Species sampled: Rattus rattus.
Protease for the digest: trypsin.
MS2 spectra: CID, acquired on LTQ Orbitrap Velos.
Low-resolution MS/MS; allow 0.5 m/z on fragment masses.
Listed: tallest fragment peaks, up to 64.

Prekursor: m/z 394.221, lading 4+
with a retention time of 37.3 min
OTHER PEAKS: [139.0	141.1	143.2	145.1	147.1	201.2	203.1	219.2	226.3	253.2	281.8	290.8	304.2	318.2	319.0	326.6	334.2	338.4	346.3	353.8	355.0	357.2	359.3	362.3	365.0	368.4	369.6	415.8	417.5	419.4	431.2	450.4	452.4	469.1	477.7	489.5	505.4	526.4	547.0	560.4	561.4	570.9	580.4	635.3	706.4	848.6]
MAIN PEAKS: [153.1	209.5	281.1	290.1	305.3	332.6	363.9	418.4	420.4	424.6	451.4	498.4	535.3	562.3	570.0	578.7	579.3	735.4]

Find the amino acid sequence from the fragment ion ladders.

With m/z 394.221 and charge 4+, the precursor has a neutral mass of 1572.855 Da.

b ladder from the N-terminus, baseline proton = 1.007:
b1 418.4: +417.4 = L/I with the terminal +304.21
b2 505.4: +87.0 = S
b4 735.4: +230.0 = maybe D + D, or E + T, or M + V; order not shown
b5 848.6: +113.2 = L/I
Gap from the last b ion to MH+ - H2O: 707.3 = a gap of unknown composition

Reading, N- to C-terminus: (+304.21)-LS<230.0>L<707.3> (unresolved stretches are given as masses). Any L could be I.

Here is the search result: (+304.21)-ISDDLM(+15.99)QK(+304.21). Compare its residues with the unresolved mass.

DD accounts for the 230.0 gap (calc. 230.054).
M(+15.99)QK(+304.21) accounts for the 707.3 gap (calc. 707.394).
Peptide mass: 1572.864 Da (calculated).

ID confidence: 99%
Identified fragments: y1 = 451.4, y2 = 579.3, y2²⁺ = 290.1, y3²⁺ = 363.9, y4²⁺ = 420.4, y6²⁺ = 535.3, y7²⁺ = 578.7, b1 = 418.4, b2 = 505.4, b4 = 735.4, b5 = 848.6, b5²⁺ = 424.6, b6²⁺ = 498.4, y7-H2O²⁺ = 570.0, b7²⁺ or y2-NH3 = 562.3, b1 isotope = 419.4, y1 isotope = 452.4, y2 isotope = 580.4